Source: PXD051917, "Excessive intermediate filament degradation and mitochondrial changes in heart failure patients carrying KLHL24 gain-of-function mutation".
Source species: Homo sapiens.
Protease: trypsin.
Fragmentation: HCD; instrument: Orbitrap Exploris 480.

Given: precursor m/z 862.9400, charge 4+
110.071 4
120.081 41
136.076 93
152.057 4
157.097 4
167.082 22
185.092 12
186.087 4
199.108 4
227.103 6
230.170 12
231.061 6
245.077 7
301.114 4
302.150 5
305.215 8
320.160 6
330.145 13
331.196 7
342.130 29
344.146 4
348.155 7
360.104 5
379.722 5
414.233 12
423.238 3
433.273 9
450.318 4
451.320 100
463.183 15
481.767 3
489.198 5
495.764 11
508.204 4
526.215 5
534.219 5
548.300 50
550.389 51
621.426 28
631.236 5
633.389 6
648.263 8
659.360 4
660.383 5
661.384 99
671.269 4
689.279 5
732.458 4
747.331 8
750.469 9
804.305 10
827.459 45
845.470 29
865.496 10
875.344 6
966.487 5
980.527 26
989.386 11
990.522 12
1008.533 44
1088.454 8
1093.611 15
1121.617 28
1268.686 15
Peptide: (+304.21)-QDLPSYLFPEDPSYDANVIDDEAVK(+304.21) (0.99)
Calculated monoisotopic mass: 3447.7219 Da; Precursor mass error: +2.6 ppm; From protein: 5'-AMP-activated protein kinase catalytic subunit alpha-2 (PRKAA2, P54646); Measured neutral mass: 3447.731 Da; Residues the ladder does not order: P4-S5, P9-V18
Peak identities:
120.081 imm(F)
136.076 imm(Y)
157.097 internal PS-CO
167.082 internal PS-H2O
185.092 internal PS
186.087 internal AN
199.108 internal PE-CO
227.103 internal PE
231.061 internal DD
245.077 internal ED
301.114 internal DAN
305.215 intact tag
330.145 internal PSY-H2O
342.130 internal PED
344.146 internal IDD
348.155 internal PSY
360.104 internal DDE
433.273 b1
451.320 y1
463.183 internal DPSY
489.198 internal FPED
526.215 internal PEDPS
534.219 internal PSYDA
548.300 b2
550.389 y2
621.426 y3
633.389 a3
648.263 internal PSYDAN
661.384 b3
689.279 internal PEDPSY
732.458 y4-H2O
750.469 y4
827.459 b5-H2O
845.470 b5
865.496 y5
980.527 y6
990.522 b6-H2O
1008.533 b6
1093.611 y7
1121.617 b7
1268.686 b8